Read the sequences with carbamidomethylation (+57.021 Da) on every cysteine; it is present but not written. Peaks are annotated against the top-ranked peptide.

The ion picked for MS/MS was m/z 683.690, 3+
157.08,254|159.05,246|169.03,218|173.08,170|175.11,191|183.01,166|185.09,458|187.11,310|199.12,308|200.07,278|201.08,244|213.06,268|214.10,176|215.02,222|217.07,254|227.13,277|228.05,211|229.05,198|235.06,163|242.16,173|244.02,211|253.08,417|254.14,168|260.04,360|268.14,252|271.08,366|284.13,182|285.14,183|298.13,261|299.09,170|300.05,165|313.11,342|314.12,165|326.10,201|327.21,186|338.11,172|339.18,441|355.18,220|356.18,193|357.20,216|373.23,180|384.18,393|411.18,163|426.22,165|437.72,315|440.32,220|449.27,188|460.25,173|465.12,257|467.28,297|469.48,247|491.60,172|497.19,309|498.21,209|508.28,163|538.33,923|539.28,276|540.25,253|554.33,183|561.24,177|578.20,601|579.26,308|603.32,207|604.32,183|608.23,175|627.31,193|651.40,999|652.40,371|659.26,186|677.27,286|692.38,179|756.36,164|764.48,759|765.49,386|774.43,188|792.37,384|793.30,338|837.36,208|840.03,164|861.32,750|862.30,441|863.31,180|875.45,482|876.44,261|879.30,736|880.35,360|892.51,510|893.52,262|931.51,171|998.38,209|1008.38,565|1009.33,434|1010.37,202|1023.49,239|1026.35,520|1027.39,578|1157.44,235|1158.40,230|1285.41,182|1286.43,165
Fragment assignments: b2-H2O 235.06, b2 253.08, y2 268.14, y3 339.18, b8(2+) 440.32, y4-H2O 449.27, b4 465.12, y4 467.28, y5 538.33, y5 M+1 539.28, b5 578.20, y6 651.40, y6 M+1 652.40, b6-H2O 659.26, b6 677.27, b13(2+) 756.36, y7 764.48, y7 M+1 765.49, b7 or b14(2+) 792.37, b8-H2O 861.32, b8-H2O M+1 862.30, b8 879.30, b8 M+1 880.35, y8 892.51, y8 M+1 893.52, y9 1023.49, b9 1026.35, b10 1157.44, b11 1285.41, b11 M+1 1286.43
Leading candidate: DHPDIVDSFMQLLAQALK[Label:13C(6)15N(2)] [0.99]
Intensity explained: 41%
From protein: Importin-13 (IPO13, O94829)
Protein's organism: Homo sapiens

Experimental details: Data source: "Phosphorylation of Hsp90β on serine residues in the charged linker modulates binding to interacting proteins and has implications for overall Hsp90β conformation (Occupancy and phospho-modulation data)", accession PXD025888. Species sampled: Homo sapiens. MS used: Orbitrap Fusion. Expect fragment mass errors of up to 0.5 m/z.